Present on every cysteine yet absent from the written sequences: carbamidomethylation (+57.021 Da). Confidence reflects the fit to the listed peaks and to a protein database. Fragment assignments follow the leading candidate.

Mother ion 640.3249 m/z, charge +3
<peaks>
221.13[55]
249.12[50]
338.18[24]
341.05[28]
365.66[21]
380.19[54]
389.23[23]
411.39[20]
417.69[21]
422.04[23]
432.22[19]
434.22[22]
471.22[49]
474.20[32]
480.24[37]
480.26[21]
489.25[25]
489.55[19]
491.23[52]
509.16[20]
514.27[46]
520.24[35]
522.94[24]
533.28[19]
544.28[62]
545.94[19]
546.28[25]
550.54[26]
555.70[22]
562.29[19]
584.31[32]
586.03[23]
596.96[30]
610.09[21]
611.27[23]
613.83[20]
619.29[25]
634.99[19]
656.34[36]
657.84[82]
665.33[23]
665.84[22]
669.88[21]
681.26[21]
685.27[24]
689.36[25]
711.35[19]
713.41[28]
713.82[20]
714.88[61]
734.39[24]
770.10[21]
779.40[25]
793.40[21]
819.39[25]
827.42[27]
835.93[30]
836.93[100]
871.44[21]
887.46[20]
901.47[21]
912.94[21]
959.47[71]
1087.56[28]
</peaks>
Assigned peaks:
221.13,a2
249.12,b2
432.22,y3
471.22,int NQVE
474.20,b4-NH3
480.24,y8++
489.25,y4
491.23,b4
544.28,y9++
656.34,y11-H2O++
714.88,y12++
827.42,y14-NH3++
835.93,y14++
959.47,y8
1087.56,y9
Candidate peptides:
#1 TFNQVEIKPEMIGHYL (0.75)
Precursor neutral mass: 1917.953 Da

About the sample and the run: Source species: Homo sapiens. Experimental condition: strain: FreeStyle 293-F; material: cells; treatment: glucagon (1-29); dose: 1 µM; time: 10 min. Protease for the digest: trypsin.